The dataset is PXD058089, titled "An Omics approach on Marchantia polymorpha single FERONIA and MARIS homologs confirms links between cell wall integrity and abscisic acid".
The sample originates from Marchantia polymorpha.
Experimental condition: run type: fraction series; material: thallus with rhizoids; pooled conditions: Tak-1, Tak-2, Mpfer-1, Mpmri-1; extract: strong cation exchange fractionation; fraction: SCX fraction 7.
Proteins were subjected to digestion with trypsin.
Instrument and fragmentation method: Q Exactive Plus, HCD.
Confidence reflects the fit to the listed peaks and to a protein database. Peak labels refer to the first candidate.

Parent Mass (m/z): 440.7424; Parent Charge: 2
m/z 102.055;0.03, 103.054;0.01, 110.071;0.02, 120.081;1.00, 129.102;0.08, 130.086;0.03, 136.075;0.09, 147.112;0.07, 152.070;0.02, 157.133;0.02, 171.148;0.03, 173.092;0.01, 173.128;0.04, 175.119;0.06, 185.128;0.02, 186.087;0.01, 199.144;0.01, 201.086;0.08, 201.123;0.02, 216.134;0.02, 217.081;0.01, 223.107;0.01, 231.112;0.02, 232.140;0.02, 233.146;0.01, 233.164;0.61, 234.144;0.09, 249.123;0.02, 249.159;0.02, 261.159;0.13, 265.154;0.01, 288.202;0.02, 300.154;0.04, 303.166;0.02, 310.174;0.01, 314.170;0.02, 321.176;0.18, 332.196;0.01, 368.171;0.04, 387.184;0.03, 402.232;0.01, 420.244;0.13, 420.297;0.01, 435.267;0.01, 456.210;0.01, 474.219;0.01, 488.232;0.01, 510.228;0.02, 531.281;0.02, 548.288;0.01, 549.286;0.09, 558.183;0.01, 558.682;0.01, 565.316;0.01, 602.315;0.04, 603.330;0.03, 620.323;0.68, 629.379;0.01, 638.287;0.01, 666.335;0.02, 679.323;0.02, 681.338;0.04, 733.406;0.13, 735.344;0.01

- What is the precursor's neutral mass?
  By the relation M = (m/z − 1.00728) × 2, M is 879.470 Da.

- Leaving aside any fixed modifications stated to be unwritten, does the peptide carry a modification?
  Modifications to report: none.

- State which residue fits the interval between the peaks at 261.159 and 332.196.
  The interval measures 71.037 and matches alanine (A), residue mass 71.037.

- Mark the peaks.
  147.112 -> y1, 234.144 -> y2, 321.176 -> y3, 420.244 -> y4, 549.286 -> y5, 620.323 -> y6, 733.406 -> y7, 261.159 -> b2, 332.196 -> b3, 129.102 -> y1-H2O, 130.086 -> y1-NH3, 216.134 -> y2-H2O, 303.166 -> y3-H2O, 402.232 -> y4-H2O, 531.281 -> y5-H2O, 602.315 -> y6-H2O, 233.164 -> a2, 157.133 -> int(LA-CO), 173.092 -> int(AE-CO), 185.128 -> int(LA), 201.086 -> int(AE), 300.154 -> int(AEV), 314.170 -> int(LAE), 387.184 -> int(AEVS), 102.055 -> imm. E, 120.081 -> imm. F

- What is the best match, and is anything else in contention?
  * FLAEVSSK: 99%

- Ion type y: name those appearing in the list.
  y1, y2, y3, y4, y5, y6 and y7.

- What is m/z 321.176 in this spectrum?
  For m/z 321.176, the assignment is y3: the last 3 residues (SSK), charge 1+.